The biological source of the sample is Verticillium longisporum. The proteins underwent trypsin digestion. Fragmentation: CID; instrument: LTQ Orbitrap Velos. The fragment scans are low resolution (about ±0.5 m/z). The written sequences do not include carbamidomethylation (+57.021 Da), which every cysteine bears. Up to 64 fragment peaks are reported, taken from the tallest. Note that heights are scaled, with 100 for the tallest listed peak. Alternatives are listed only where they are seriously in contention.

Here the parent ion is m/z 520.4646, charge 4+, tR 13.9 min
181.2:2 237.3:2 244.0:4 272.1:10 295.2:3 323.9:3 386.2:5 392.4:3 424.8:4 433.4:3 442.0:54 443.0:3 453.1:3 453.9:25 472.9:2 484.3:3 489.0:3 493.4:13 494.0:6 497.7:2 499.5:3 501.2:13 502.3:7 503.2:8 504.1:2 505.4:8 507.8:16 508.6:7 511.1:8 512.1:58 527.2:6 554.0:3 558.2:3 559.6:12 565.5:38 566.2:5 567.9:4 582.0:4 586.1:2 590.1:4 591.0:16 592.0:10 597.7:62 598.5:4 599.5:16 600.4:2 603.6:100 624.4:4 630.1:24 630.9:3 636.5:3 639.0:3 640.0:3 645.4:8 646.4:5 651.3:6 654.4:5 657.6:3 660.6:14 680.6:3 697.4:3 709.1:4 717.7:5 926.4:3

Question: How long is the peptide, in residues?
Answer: The peptide has 17 residues.

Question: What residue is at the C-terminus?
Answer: Lysine (K)

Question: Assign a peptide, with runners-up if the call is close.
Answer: [-17.0265]-QCNDGYSHHDVHNEQQK 0.99

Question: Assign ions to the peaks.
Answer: y15^3+ = 603.6; y7^2+ = 442.0; y14^3+ = 565.5; y11^3+ = 453.9; b10^2+ = 599.5; b4 = 501.2; b2 = 272.1; a2 = 244.0; y9^2+ = 567.9; y8^2+ = 499.5; y10^2+ = 636.5; b5 = 558.2

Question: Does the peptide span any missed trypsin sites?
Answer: Zero missed sites.

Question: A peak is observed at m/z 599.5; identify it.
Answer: The ion at m/z 599.5 is b10^2+, corresponding to the first 10 residues (QCNDGYSHHD), charge 2+.

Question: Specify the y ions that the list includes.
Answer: y7, y8, y9, y10, y11, y14 and y15.